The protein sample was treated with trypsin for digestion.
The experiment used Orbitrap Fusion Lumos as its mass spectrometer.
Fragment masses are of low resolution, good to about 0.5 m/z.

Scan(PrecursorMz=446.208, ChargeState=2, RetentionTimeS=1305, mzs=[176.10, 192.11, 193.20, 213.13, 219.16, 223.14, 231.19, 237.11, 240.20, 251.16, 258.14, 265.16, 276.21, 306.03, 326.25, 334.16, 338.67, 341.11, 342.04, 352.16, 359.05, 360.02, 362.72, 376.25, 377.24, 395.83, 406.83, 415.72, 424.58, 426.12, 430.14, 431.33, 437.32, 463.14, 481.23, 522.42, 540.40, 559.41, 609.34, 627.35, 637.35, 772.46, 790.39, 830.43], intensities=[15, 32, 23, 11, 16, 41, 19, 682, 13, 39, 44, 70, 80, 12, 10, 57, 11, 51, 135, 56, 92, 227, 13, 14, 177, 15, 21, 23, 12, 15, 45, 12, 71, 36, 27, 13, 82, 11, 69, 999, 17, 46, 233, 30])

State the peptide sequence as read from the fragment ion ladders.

Precursor record: m/z 446.208 | charge 2+ | neutral mass 890.401 Da.

y ions: C-terminus first, starting mass water plus a proton (19.018):
y2 276.21: +257.19 = tentatively A + W, or C(+57.02) + P, or E + K/Q, or R + T, order unknown
y3 377.24: +101.03 = T
y4 540.40: +163.16 = Y
y5 627.35: +86.95 = S
y6 790.39: +163.04 = Y
Subtracting the last y ion from MH+: 101.02 = T

Beginning at a proton (1.007), read the b ions from the N-terminus:
b2 265.16: +264.15 = tentatively T + Y, order unknown
b3 352.16: +87.00 = S

Combined: TYSYT<gap 257.19>. These steps give only the mass of each gap.

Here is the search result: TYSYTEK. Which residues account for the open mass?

257.19 Da is EK, whose residues add up to 257.138.
Calculated mass 890.402 Da; observed 890.401 Da.

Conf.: 99%
Marked peaks: 627.35 [y5+], 237.11 [a2+], 790.39 [y6+], 377.24 [y3+], 540.40 [y4+], 276.21 [y2+], 437.32 [precursor-H2O++], 265.16 [b2+], 609.34 [y5-H2O+], 334.16 [b3-H2O+], 352.16 [b3+], 772.46 [y6-H2O+], 258.14 [y2-H2O+]